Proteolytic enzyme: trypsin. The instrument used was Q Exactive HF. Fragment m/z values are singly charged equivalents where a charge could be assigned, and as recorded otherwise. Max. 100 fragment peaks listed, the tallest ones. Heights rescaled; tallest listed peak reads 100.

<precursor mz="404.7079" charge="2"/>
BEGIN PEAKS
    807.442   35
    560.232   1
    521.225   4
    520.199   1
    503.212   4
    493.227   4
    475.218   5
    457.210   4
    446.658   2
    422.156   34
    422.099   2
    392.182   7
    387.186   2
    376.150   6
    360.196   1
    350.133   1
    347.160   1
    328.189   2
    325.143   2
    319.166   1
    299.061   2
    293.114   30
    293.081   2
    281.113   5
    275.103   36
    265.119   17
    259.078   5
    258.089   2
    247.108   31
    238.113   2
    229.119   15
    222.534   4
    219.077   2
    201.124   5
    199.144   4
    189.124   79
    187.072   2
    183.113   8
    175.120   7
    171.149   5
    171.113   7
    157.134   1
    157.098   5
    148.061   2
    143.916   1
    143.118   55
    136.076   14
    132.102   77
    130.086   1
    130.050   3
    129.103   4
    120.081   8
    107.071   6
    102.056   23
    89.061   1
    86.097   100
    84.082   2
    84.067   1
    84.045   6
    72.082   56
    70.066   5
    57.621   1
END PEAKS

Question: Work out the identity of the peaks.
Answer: {"132.102": "y1 +L", "189.124": "y2 +G", "293.114": "b2 +EY", "422.156": "b3 +E", "521.225": "b4 +V", "171.113": "y2-H2O", "275.103": "b2-H2O", "503.212": "b4-H2O", "102.056": "a1", "265.119": "a2", "493.227": "a4", "129.103": "int(VG-CO)", "157.098": "int(VG)", "171.149": "int(VV-CO)", "199.144": "int(VV)", "201.124": "int(EV-CO)", "229.119": "int(EV)", "328.189": "int(EVV)", "392.182": "int(YEV)", "72.082": "immonium V", "84.045": "immonium E-H2O", "86.097": "immonium L/I", "136.076": "immonium Y"}

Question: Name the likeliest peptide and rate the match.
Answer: {"EYEVVGL": "high, 90%"}